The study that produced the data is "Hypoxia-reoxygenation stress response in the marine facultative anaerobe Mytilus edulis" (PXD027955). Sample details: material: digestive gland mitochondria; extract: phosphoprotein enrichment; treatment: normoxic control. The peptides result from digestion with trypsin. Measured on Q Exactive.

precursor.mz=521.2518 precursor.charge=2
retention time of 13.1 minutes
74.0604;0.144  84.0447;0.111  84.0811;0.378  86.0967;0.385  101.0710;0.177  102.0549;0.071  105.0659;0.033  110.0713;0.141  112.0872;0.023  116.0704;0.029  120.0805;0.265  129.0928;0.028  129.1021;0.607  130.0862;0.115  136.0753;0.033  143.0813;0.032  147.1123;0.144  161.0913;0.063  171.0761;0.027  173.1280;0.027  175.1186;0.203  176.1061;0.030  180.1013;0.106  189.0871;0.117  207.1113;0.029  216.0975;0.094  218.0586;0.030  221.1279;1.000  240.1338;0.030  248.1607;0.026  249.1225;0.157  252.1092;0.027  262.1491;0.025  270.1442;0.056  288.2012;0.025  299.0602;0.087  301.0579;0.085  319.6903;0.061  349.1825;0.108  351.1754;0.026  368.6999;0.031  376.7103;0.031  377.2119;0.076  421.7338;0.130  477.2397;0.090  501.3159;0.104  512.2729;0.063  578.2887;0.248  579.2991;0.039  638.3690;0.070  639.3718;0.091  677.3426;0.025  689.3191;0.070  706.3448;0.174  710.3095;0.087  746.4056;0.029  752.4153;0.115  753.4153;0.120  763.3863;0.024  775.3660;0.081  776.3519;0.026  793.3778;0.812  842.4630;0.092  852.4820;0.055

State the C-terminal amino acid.
Arginine [R].

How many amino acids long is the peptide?
Length: 9 residues.

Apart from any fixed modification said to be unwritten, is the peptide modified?
Nope.

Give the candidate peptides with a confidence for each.
TFSQTQSSR
Estimated probability: 0.99
Competing matches: none

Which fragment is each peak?
ion	m/z
a2	221.1279
y7	793.3778
Imm-F	120.0805
y5	578.2887
y1	175.1186
Imm-Q	101.0710
y6	706.3448
b2	249.1225
a1	74.0604
Imm-Q-NH3	84.0447
y3	349.1825
internal SQ	216.0975
y4	477.2397
y7-H2O	775.3660
y6-NH3	689.3191
y7-NH3	776.3519
y2	262.1491
Imm-R-NH3	112.0872

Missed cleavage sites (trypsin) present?
No site was missed.